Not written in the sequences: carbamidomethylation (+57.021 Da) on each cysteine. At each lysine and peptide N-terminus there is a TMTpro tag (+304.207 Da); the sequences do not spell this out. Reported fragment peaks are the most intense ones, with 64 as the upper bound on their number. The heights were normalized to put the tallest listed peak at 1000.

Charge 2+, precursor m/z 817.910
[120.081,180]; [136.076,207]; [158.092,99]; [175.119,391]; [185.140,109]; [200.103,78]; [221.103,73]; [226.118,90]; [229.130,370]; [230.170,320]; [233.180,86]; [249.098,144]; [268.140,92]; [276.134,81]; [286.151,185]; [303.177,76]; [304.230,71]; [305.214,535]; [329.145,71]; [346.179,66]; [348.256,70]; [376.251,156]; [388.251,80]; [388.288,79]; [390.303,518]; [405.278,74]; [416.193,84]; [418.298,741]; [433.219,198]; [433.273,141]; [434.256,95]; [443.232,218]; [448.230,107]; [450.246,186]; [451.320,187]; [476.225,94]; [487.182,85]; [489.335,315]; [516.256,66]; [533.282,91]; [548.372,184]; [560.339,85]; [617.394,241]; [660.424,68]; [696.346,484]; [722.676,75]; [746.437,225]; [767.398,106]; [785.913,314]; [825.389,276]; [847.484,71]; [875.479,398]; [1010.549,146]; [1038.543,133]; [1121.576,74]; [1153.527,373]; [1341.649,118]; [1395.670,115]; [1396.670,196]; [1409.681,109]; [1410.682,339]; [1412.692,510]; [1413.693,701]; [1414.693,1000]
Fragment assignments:
y1 175.119
y2 303.177
y3 450.246
b1 418.298
b2 489.335
b3 617.394
b4 746.437
b5 875.479
b6 1038.543
y1-NH3 158.092
y2-NH3 286.151
y3-NH3 433.219
y4-CH4SO 533.282
y5-CH4SO 696.346
y6-CH4SO 825.389
y9-CH4SO 1153.527
b7-CH4SO 1121.576
a1 390.303
a5 847.484
a6 1010.549
prec-CH4SO++ 785.913
internal AQE 329.145
immonium F 120.081
immonium Y 136.076
whole tag 305.214
Likeliest peptide: IAQEEYM(ox)FQR
Probability correct: 99%
Close rivals: none close
Modified residues: oxidation on M7
Bonds covered: 9 of 9
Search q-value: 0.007
Organism: Rattus norvegicus

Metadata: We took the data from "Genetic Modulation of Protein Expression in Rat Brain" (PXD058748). Source organism: Rattus norvegicus. The sample: material: whole brain. The peptides come from proteins digested with trypsin. Recorded with HCD fragmentation (instrument: Orbitrap Fusion).